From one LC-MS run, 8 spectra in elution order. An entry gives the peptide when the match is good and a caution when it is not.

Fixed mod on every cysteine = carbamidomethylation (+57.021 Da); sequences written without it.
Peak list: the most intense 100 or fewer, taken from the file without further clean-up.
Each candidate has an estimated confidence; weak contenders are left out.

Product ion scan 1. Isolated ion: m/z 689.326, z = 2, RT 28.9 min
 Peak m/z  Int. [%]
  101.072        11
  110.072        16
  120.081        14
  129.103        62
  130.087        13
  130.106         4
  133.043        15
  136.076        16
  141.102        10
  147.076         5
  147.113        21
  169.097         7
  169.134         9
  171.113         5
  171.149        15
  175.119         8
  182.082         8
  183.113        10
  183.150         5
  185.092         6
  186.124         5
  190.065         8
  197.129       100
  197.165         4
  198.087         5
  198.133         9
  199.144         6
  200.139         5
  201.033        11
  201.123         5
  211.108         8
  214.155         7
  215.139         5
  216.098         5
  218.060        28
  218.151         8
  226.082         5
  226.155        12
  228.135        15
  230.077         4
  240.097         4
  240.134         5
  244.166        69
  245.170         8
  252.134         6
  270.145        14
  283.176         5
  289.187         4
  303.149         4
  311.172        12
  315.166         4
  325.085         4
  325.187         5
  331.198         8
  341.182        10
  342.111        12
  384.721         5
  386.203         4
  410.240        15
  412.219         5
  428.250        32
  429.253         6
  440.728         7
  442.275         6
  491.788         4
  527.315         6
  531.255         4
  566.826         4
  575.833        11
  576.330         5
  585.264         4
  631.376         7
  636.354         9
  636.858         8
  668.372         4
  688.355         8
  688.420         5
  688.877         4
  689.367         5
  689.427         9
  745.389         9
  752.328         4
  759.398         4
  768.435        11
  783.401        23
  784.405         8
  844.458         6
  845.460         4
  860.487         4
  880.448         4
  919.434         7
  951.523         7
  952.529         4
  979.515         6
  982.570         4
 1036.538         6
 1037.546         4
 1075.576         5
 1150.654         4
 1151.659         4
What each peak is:
  783.401 b7
  136.076 imm Y
  133.043 imm C(cam)
  171.149 a2
  342.111 y2
  182.082 y1
  784.405 b7 isotope
  440.728 b8^2
  951.523 a9
  1036.538 b10
  199.144 b2
  442.275 b4
  979.515 b9
  952.529 a9 isotope
  668.372 b6
  1037.546 b10 isotope
  880.448 b8
Interpretation: VVSRPEDPVGCY
Estimated confidence: 0.90
Modifications: only the fixed ones
Molecular formula: C59H92N16O20S
Explained intensity: 15%
Precursor neutral mass: 1376.637 Da

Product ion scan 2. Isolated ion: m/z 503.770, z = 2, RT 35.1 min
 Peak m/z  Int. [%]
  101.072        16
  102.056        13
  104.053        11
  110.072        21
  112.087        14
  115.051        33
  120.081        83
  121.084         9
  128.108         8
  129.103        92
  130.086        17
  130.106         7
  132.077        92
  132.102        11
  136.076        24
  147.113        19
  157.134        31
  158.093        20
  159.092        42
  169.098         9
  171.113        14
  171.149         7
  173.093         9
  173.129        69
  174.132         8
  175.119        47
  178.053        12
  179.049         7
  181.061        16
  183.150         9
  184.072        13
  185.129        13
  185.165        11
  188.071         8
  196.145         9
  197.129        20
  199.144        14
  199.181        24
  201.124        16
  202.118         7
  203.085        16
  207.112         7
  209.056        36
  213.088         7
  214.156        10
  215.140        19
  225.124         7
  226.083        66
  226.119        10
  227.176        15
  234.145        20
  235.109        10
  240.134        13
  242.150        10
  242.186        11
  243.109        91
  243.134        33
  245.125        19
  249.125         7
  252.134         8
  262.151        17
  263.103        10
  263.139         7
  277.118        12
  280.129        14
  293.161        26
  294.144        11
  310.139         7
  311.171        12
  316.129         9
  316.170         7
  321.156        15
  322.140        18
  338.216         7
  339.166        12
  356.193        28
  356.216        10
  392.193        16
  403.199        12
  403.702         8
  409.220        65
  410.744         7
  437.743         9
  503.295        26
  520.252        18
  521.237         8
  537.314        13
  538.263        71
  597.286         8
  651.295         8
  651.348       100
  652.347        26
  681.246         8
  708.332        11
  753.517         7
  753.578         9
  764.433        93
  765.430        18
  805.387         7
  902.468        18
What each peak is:
  651.348 y5
  764.433 y6
  243.109 b2
  120.081 imm F
  538.263 y4
  226.083 b2-NH3
  409.220 y3
  175.119 y1
  356.193 b3
  652.347 y5 isotope
  158.093 y1-NH3
  245.125 y2-NH3
  520.252 y4-H2O
  765.430 y6 isotope
  262.151 y2
  392.193 y3-NH3
  101.072 imm Q
  112.087 imm R-NH3
  102.056 imm E
  339.166 b3-NH3
  356.216 internal LLE
  437.743 y7-H2O^2
  121.084 imm F isotope
  521.237 y4-NH3
Interpretation: NQLLEFSR
Estimated confidence: 0.99
Modifications: none
Molecular formula: C44H71N13O14
Explained intensity: 41%
Precursor neutral mass: 1005.525 Da

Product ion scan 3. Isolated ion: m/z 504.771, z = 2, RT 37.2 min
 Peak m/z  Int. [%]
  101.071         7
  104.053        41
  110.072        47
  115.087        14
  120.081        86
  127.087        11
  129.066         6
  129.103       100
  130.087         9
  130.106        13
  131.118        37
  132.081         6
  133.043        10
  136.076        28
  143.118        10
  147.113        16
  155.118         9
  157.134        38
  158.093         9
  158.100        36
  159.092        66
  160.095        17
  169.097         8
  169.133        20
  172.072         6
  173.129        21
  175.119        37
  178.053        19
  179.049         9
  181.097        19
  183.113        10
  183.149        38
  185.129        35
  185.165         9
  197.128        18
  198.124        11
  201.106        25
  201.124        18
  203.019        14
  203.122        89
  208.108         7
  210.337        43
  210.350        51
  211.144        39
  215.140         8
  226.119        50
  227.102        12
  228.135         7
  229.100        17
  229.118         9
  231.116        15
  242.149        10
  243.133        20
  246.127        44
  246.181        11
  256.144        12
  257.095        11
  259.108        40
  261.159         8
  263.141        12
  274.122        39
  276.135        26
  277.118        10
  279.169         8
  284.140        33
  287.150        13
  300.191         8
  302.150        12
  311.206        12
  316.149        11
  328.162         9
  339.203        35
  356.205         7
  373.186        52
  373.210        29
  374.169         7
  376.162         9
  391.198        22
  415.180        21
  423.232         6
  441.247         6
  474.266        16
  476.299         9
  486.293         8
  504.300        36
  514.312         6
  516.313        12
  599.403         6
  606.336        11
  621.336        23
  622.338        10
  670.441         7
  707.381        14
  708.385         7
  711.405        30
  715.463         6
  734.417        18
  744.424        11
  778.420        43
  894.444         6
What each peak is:
  129.103 y1-H2O
  120.081 imm F
  246.127 a2
  274.122 b2
  621.336 y6
  734.417 y7
  147.113 y1
  474.266 y5
  130.106 y1-H2O isotope
  246.181 y2
  133.043 imm C(cam)
  622.338 y6 isotope
  130.087 y1-NH3
  894.444 y8
Interpretation: ICLFGGNVK via the M+1 peak
Estimated confidence: 0.90
Modifications: only the fixed ones
Molecular formula: C45H74N12O12S
Explained intensity: 19%
Precursor neutral mass: 1007.527 Da (M+1 peak)

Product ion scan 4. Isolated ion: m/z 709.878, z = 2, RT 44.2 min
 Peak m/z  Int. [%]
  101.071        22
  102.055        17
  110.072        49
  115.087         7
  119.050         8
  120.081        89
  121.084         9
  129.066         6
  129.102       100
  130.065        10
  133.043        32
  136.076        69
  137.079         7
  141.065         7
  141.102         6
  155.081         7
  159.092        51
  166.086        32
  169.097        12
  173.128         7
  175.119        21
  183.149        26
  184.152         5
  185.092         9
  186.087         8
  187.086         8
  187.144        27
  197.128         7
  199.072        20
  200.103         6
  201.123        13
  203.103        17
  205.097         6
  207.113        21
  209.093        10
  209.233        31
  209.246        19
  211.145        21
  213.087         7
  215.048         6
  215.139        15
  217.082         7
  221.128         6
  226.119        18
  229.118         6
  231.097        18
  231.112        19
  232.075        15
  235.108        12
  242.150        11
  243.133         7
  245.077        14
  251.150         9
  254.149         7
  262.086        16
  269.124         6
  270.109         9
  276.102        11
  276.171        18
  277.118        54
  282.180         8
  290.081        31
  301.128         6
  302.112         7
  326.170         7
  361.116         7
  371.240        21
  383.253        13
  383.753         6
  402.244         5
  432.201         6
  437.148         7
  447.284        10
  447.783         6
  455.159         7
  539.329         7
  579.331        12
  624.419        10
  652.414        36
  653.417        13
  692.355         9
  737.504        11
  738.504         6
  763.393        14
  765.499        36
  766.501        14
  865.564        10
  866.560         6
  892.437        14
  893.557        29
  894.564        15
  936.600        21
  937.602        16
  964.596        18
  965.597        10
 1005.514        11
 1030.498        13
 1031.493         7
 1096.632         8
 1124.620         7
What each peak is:
  120.081 imm F
  277.118 y2-H2O
  652.414 b6
  765.499 b7
  133.043 imm C(cam)
  166.086 y1
  893.557 b8
  187.144 a2
  101.071 imm Q
  371.240 b3
  936.600 a9
  964.596 b9
  102.055 imm E
  937.602 a9 isotope
  894.564 b8 isotope
  215.139 b2
  766.501 b7 isotope
  1030.498 y9-H2O
  383.253 b7^2
  653.417 b6 isotope
  737.504 a7
  865.564 a8
  447.284 b8^2
  624.419 a6
  965.597 b9 isotope
  121.084 imm F isotope
  1096.632 a10
  282.180 internal PAL
  1124.620 b10
  455.159 y3
  361.116 internal ACE
  1031.493 y9-H2O isotope
  197.128 b2-H2O
  437.148 y3-H2O
  539.329 b5
  866.560 a8 isotope
  383.753 b7^2 isotope
  447.783 b8^2 isotope
  738.504 a7 isotope
Interpretation: TIRPALLQACEF
Estimated confidence: 0.99
Modifications: only the fixed ones
Molecular formula: C63H103N17O18S
Explained intensity: 42%
Precursor neutral mass: 1417.741 Da

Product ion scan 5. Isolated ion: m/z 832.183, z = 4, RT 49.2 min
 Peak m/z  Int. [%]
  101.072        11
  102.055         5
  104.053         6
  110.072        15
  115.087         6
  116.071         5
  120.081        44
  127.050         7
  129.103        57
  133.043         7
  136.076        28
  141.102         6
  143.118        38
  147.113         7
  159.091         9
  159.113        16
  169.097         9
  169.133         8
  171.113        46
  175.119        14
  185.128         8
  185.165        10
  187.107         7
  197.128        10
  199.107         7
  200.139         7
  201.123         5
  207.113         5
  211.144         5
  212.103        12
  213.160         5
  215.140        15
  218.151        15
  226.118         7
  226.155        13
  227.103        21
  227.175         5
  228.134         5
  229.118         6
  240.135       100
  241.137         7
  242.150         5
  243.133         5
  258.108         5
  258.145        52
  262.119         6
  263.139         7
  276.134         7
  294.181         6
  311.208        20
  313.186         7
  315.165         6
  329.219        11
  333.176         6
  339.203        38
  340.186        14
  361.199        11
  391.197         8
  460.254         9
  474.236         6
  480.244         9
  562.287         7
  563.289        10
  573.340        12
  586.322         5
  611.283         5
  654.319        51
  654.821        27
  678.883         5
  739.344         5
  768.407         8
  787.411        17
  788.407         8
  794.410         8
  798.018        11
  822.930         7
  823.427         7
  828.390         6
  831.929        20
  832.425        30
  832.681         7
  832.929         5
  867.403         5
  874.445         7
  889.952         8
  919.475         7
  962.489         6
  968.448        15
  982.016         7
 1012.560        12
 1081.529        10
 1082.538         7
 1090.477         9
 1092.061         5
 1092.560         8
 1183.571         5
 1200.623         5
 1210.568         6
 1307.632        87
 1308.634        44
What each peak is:
  120.081 imm F
  136.076 imm Y
  787.411 y6
  175.119 y1
  1012.560 y8
  361.199 y2
  563.289 y9-H2O^2
  159.091 imm W
  889.952 b15^2
  788.407 y6 isotope
  1092.560 b19^2 isotope
  982.016 b17^2
  133.043 imm C(cam)
  200.139 b2
  104.053 imm M
  315.165 b3
  1200.623 y10
  678.883 b12^2
  102.055 imm E
  1092.061 b19^2
Interpretation: KADKEARPFIVTFN[Deamidated]CLAYGMPKPTVEWR
Estimated confidence: 0.35
Not ruled out: KADKEARPFIVTFNCLAYGMPKPTVEWR via the M+1 peak, 0.30
Precursor neutral mass: 3324.703 Da

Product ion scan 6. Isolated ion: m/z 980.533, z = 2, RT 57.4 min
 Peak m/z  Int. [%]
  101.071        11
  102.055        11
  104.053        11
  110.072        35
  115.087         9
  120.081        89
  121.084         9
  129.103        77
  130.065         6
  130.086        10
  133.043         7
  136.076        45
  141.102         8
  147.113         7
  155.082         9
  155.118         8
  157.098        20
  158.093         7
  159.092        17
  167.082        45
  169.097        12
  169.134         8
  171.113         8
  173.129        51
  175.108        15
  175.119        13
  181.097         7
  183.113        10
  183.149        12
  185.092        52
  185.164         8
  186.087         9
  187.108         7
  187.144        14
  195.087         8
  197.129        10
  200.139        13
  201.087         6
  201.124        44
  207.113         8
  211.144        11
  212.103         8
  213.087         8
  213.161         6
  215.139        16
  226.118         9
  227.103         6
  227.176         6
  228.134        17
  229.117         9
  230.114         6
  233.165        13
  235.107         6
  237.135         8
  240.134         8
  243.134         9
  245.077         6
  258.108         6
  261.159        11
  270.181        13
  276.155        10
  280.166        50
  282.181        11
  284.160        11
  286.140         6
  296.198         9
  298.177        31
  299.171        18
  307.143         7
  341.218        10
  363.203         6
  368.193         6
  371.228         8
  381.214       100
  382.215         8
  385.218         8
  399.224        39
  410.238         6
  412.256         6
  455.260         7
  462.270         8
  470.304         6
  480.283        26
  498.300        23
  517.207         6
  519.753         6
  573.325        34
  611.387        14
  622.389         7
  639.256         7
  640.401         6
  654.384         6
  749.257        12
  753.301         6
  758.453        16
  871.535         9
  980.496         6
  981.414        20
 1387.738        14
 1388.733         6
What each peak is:
  120.081 imm F
  573.325 y6
  498.300 b5
  157.098 y2-H2O
  758.453 b7
  175.108 y2
  1387.738 b14
  611.387 b6
  200.139 b2
  104.053 imm M
  276.155 y3
  183.113 b2-NH3
  121.084 imm F isotope
  871.535 b8
  371.228 y4-H2O
  385.218 b4
  654.384 y7-H2O
  368.193 b4-NH3
  1388.733 b14 isotope
  470.304 a5
Interpretation: AKNAILFLGDGMGVPSITVG
Estimated confidence: 0.90
Modifications: none
Molecular formula: C88H146N22O26S
Explained intensity: 21%
Precursor neutral mass: 1959.051 Da

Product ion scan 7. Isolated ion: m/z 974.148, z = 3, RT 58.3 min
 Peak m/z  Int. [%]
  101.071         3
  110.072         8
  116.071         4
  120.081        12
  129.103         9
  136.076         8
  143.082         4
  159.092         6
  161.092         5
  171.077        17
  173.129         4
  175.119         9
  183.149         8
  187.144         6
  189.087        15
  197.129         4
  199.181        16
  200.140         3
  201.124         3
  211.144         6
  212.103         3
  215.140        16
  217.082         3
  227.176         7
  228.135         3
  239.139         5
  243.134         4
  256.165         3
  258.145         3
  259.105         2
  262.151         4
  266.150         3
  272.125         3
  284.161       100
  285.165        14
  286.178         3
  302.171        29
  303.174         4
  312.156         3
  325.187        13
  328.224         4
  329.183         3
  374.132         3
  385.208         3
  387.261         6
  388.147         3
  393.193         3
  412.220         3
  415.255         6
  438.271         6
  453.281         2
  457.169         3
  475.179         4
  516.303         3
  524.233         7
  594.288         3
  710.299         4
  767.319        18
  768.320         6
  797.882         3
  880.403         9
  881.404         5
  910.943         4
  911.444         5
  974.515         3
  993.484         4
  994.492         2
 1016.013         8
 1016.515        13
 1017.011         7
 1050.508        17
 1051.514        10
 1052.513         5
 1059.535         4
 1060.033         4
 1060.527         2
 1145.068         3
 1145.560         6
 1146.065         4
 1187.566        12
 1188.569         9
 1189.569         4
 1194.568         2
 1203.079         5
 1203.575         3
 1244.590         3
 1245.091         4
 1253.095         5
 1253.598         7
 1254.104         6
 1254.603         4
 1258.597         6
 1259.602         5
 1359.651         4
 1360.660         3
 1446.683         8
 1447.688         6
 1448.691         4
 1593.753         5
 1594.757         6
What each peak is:
  284.161 b3-H2O
  302.171 b3
  767.319 y7
  1050.508 y10
  171.077 b2-H2O
  215.140 internal TL
  199.181 internal LI-CO
  189.087 b2
  285.165 b3-H2O isotope
  1016.515 y19^2 isotope
  325.187 internal PIN
  120.081 imm F
  1187.566 y11
  1051.514 y10 isotope
  880.403 y8
  175.119 y1
  1188.569 y11 isotope
  183.149 internal PI-CO
  1016.013 y19^2
  1446.683 y14
  110.072 imm H
  1017.011 y19^2 2nd isotope
  1253.598 y24^2 isotope
  227.176 internal LI
  524.233 y4
  211.144 internal PI
  1447.688 y14 isotope
  415.255 b4
  1254.104 y24^2 2nd isotope
  1258.597 y12
  187.144 internal TL-CO
  768.320 y7 isotope
  387.261 a4
  1594.757 y15 isotope
  438.271 internal PINL
  1052.513 y10 2nd isotope
  161.092 a2
  911.444 y17^2 isotope
  881.404 y8 isotope
  1259.602 y12 isotope
  1253.095 y24^2
  1593.753 y15
  710.299 y6
  303.174 b3 isotope
  1448.691 y14 2nd isotope
  197.129 internal TL-H2O
  993.484 y9
  1359.651 y13
  1060.033 y20^2 isotope
  910.943 y17^2
  1059.535 y20^2
  1254.603 y24^2 3rd isotope
  1245.091 y24-NH3^2 isotope
  262.151 y2
  328.224 internal TLI
  1189.569 y11 2nd isotope
  393.193 y3
  228.135 internal IN
  200.140 internal IN-CO
  1145.068 y22^2
  1360.660 y13 isotope
  217.082 internal TD
  412.220 internal NSPI
  374.132 internal DGNS
  1244.590 y24-NH3^2
  594.288 y11^2
  388.147 internal TDGN
  516.303 b5
  994.492 y9 isotope
  1060.527 y20^2 2nd isotope
  259.105 internal GNS
Interpretation: STLITDGNSPINLFSTAHGLIGGEMMSR via the M+1 peak
Estimated confidence: 0.98
Modifications: none
Molecular formula: C124H203N35O42S2
Explained intensity: 84%
Source protein: Major vault protein (A0A1I8JD39)
Precursor neutral mass: 2919.422 Da (M+1 peak)

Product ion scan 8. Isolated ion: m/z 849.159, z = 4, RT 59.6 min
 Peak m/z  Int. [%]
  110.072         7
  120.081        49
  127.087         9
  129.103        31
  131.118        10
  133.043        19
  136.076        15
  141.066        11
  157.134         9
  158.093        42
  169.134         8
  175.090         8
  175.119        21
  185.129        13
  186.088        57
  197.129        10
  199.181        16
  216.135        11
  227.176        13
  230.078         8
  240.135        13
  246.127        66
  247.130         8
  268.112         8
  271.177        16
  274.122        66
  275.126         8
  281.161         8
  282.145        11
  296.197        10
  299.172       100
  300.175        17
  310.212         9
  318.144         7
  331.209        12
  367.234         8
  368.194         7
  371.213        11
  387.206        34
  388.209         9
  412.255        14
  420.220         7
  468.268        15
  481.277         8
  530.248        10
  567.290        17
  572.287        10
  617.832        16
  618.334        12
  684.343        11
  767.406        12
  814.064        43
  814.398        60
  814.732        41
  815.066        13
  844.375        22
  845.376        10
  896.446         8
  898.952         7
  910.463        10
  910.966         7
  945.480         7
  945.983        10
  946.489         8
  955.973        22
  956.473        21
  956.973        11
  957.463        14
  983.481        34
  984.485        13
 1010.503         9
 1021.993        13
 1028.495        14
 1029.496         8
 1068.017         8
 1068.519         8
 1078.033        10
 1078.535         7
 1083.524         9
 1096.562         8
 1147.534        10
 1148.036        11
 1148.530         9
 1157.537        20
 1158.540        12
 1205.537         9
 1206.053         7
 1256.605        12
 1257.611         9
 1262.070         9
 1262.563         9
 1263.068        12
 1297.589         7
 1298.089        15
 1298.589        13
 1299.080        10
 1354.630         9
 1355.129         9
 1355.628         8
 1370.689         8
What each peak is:
  299.172 b3
  186.088 b2
  158.093 a2
  387.206 internal LLC
  844.375 y7
  175.119 y1
  1157.537 y10
  133.043 imm C(cam)
  300.175 b3 isotope
  271.177 a3
  468.268 y4
  136.076 imm Y
  1298.089 y23^2 isotope
  957.463 y8
  1028.495 y9
  412.255 b4
  1298.589 y23^2 2nd isotope
  1263.068 y22^2 2nd isotope
  1158.540 y10 isotope
  331.209 y3
  1256.605 y11
  282.145 b3-NH3
  684.343 y6
  1148.036 y20^2 isotope
  1147.534 y20^2
  572.287 b5
  1299.080 y23^2 3rd isotope
  945.983 y17^2 isotope
  845.376 y7 isotope
  388.209 internal LLC isotope
  1148.530 y20^2 2nd isotope
  1262.070 y22^2
  1257.611 y11 isotope
  1262.563 y22^2 isotope
  281.161 b3-H2O
  1029.496 y9 isotope
  946.489 y17^2 2nd isotope
  110.072 imm H
  945.480 y17^2
  1297.589 y23^2
Interpretation: NALLCILANDCDEAAYSKLVEALCSEHGVR via the M+2 peak
Estimated confidence: 0.99
Modifications: only the fixed ones
Molecular formula: C142H231N41O49S3
Explained intensity: 42%
Precursor neutral mass: 3392.607 Da (M+2 peak)

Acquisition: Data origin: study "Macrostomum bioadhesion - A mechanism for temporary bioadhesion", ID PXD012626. Sampled organism(s): Macrostomum lignano. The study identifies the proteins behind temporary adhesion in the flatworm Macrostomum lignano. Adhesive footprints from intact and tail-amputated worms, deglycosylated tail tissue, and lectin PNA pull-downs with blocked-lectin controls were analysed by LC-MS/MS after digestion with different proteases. Sample details: strain: DV1. Digestion was done with trypsin. Spectra from Q Exactive, fragmentation method HCD.